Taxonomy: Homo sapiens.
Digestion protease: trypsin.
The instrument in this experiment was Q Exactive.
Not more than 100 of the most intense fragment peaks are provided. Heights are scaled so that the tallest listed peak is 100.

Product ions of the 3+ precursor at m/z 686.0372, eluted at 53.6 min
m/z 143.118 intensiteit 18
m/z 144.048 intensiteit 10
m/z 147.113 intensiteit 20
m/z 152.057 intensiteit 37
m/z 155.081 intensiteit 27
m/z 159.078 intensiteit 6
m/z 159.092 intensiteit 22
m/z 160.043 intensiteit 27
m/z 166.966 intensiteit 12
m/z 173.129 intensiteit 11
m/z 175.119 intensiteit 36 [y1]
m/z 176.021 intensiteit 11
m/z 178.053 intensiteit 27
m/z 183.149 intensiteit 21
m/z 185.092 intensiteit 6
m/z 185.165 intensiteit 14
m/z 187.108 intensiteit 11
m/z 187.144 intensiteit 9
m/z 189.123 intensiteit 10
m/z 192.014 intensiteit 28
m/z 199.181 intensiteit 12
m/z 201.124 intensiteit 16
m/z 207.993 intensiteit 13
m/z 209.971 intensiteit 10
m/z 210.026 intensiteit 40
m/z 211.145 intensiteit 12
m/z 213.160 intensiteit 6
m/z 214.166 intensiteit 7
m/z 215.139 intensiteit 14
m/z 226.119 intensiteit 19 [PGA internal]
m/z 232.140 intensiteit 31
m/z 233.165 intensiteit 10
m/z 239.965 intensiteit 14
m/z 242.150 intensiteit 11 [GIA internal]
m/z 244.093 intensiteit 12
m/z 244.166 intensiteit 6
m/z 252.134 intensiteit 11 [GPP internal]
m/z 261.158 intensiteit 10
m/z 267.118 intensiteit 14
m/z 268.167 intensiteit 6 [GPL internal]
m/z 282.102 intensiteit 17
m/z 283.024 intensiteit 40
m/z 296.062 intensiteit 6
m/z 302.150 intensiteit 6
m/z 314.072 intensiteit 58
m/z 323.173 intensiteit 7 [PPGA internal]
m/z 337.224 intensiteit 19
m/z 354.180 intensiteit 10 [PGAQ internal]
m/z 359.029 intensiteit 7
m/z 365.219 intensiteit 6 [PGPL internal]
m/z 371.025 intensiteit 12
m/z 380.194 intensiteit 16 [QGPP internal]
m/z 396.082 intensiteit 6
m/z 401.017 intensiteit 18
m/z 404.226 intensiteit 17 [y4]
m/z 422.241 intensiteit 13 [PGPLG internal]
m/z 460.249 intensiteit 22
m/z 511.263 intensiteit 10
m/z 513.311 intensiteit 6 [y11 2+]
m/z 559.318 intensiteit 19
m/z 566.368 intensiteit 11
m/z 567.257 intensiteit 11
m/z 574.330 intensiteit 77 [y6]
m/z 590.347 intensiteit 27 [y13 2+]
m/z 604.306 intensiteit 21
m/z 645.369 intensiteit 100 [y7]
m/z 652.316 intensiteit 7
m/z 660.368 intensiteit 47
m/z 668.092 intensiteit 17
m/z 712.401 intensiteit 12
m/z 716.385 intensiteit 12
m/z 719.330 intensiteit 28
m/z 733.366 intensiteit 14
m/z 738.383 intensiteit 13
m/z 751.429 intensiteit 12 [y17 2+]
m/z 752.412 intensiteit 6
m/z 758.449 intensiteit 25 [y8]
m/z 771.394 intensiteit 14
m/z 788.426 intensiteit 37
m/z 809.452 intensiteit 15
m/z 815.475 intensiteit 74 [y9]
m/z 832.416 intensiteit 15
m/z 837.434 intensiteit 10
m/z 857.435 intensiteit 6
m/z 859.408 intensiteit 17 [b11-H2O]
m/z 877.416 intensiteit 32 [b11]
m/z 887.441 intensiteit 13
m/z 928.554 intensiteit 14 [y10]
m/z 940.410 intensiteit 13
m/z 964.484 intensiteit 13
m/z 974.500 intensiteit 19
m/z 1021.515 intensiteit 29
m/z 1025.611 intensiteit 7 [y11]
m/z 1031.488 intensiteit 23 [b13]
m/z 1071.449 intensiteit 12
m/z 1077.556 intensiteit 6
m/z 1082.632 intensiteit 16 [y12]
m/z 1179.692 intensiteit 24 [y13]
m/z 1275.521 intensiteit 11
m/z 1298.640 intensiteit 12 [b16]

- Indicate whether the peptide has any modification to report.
  The answer is no.

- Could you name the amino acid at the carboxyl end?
  R, that is, arginine.

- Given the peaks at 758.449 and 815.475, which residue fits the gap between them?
  Taking the difference yields 57.026, in agreement with glycine (G), residue mass 57.021.

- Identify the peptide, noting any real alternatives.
  GSPGAQGPPGAPGPLGIAGITGAR, near certain, 99%

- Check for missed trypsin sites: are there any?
  No missed cleavages.

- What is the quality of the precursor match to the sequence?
  m/z calculated: 686.0360. Resulting error: +1.8 ppm.

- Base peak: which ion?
  It is y7 at m/z 645.369: the last 7 residues (AGITGAR), charge 1+.